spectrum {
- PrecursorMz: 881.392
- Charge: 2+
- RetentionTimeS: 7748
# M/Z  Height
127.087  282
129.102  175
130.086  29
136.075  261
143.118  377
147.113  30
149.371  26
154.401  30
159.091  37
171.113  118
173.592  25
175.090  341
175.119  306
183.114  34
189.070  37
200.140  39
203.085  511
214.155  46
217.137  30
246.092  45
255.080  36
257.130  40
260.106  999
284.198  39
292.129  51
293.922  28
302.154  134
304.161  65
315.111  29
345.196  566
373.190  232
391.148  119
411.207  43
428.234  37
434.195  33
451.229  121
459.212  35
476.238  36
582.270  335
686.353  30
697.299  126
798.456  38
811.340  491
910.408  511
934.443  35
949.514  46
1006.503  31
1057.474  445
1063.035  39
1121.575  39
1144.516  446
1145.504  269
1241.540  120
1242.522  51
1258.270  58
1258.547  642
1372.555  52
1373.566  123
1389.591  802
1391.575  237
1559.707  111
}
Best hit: AMGIMNSFVNDMFER
Est. probability: 99%
Lower-ranked matches: none
Modifications: none
Formula: C75H116N20O23S3
Monoisotopic mass: 1760.7684 Da
Intensity explained: 74%
Bonds covered: 13 of 14
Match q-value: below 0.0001
Source protein: Histone H2B (NEMVEDRAFT_v1g204099, A7RYP9)
Residues: 90-104
Neutral mass: 1760.769 Da
Peaks accounted for: 260.106 = b3 | 1389.591 = y11 | 1258.547 = y10 | 345.196 = a4 | 203.085 = b2 | 910.408 = y7 | 811.340 = y6 | 1144.516 = y9 | 1057.474 = y8 | 143.118 = int(GI-CO) | 175.090 = a2 | 582.270 = y4 | 175.119 = y1 | 373.190 = b4 | 302.154 = int(MGI) | 697.299 = y5 | 451.229 = y3 | 171.113 = int(GI) | 1559.707 = y13 | 304.161 = y2 | 1372.555 = y11-NH3 | 246.092 = int(MN) | 189.070 = int(MG)

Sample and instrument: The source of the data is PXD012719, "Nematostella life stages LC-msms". The sample was sourced from Nematostella vectensis. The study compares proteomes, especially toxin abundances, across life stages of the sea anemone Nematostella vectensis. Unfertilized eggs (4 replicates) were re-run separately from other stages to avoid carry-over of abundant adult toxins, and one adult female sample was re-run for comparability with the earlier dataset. The enzyme used for digestion was trypsin. Fragmentation by HCD; spectra measured on Q Exactive.